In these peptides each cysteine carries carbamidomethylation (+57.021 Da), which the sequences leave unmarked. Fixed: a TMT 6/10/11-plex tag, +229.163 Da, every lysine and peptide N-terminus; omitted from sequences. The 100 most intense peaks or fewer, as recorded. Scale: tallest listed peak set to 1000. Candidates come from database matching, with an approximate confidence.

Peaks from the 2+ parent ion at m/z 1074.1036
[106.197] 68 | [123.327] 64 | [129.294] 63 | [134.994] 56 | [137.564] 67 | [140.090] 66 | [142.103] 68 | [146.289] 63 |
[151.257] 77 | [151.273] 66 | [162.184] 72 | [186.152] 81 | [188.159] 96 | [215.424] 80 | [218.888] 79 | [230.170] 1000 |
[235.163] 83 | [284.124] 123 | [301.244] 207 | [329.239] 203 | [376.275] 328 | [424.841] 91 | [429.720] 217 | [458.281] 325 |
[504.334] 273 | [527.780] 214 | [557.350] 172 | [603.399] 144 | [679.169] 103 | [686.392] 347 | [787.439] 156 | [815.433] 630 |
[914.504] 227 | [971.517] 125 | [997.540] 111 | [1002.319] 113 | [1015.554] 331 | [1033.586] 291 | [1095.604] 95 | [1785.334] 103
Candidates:
1. VEVEEVTVPEGFVQK, confident
PTMs: only the fixed ones
Chemical formula: C92[13C]8H161N19[15N]2O30
Calculated monoisotopic mass: 2146.1927 Da
Intensity explained: 69%
Cleavages seen: 11 of 14
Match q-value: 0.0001
From protein: L-fucose kinase (FCSK, Q8N0W3)
Location: 908-922
Species: Homo sapiens
Precursor neutral mass: 2146.193 Da
Residues the ladder does not order: P9-F12
Peak identities:
376.275: y1
504.334: y2
603.399: y3
1033.586: y7
329.239: b1
458.281: b2
557.350: b3
686.392: b4
815.433: b5
914.504: b6
1015.554: b7
997.540: b7-H2O
301.244: a1
787.439: a5
284.124: int(PEG)
230.170: whole tag

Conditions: Organism of origin: Homo sapiens. Recorded for this sample: material: secretome (cell culture supernatant). The proteins underwent trypsin digestion. MS instrument: Q Exactive.